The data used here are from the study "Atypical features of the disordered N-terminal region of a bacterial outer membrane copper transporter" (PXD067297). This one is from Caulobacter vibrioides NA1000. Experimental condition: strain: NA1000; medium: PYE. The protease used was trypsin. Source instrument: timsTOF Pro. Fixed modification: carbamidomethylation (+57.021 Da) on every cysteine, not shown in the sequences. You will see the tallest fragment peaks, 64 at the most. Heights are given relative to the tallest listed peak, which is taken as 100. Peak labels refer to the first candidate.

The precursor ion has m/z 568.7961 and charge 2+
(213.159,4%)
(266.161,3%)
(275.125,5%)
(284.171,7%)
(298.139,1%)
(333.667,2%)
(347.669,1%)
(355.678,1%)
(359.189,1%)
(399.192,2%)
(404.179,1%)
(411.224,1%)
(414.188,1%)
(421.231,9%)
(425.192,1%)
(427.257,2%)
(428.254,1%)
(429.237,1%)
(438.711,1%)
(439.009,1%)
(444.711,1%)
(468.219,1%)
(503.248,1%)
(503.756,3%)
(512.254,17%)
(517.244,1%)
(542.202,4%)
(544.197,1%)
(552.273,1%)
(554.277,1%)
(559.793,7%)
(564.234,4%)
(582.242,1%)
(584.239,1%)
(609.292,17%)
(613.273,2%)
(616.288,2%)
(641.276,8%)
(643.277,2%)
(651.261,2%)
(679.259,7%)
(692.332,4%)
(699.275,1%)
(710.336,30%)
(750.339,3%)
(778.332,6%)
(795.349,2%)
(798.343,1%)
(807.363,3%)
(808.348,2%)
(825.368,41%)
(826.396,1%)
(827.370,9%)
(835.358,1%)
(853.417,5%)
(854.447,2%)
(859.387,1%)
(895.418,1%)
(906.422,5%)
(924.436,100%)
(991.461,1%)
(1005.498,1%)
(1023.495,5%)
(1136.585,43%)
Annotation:
ion	m/z
y2 +HK	284.171
y3 +H	421.231
y4 +M	552.273
y5 +G	609.292
y6 +T	710.336
y6(2+)	355.678
y7 +D	825.368
y8 +V	924.436
y9 +V	1023.495
y9(2+)	512.254
b2 +LV	213.159
b4 +VD	427.257
b8	853.417
y2-18	266.161
y6-18	692.332
y7-18	807.363
y7-17	808.348
y7-18(2+)	404.179
y8-18	906.422
y9-18	1005.498
y9-18(2+)	503.248
parent-18(2+)	559.793
parent	1136.585
internal-HH	275.125
Shortlist:
- LVVDTGMHHK - high
Precursor error: -2.8 ppm
Share of listed intensity explained: 78%
Cleavages seen: 8 of 9
Measured neutral mass: 1135.578 Da
Stretches of unproven order: H9-K10